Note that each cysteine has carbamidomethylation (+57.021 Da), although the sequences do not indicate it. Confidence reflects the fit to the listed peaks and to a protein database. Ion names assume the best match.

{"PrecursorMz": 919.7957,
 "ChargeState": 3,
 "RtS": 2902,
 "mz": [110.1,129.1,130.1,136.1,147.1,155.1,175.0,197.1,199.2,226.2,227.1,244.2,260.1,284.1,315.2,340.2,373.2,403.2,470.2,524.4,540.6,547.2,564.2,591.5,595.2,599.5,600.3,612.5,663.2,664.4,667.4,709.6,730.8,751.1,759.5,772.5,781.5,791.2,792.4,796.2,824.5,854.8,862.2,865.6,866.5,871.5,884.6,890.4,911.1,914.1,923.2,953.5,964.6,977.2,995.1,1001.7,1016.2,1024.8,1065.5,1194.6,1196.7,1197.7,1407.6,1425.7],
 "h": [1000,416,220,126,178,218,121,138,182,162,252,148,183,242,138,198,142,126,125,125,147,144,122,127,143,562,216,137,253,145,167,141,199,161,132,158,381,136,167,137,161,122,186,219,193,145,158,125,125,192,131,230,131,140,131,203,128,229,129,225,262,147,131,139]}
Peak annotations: {"147.1": "y1", "260.1": "y2", "373.2": "y3", "599.5": "y5", "1196.7": "y10", "667.4": "y11^2", "663.2": "b5", "792.4": "b6", "964.6": "b8", "1065.5": "b9", "1194.6": "b10", "781.5": "b13^2", "923.2": "b16^2", "1016.2": "b17^2", "129.1": "y1-H2O", "772.5": "b13-H2O^2", "110.1": "immonium H", "136.1": "immonium Y", "600.3": "y5 iso1", "664.4": "b5 iso1", "1197.7": "y10 iso1"}
Best candidate: VYREDETATEETHPVSWKPEIIK
Assignment confidence: confident, 99%
Formula: C123H189N31O41
Calculated mass: 2756.3657 Da
Precursor error: -0.2 ppm
Share of listed intensity explained: 43%
Precursor neutral mass: 2756.365 Da
Order not fixed by the main ion series: V1-D5, T7-A8, E11-T12, P14-S16, P19-E20

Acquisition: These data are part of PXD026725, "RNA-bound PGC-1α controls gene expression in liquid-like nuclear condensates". In terms of species, the sample is from Mus musculus. Protein cleavage by trypsin. Fragments were measured at unit resolution, so match them within 0.5 m/z.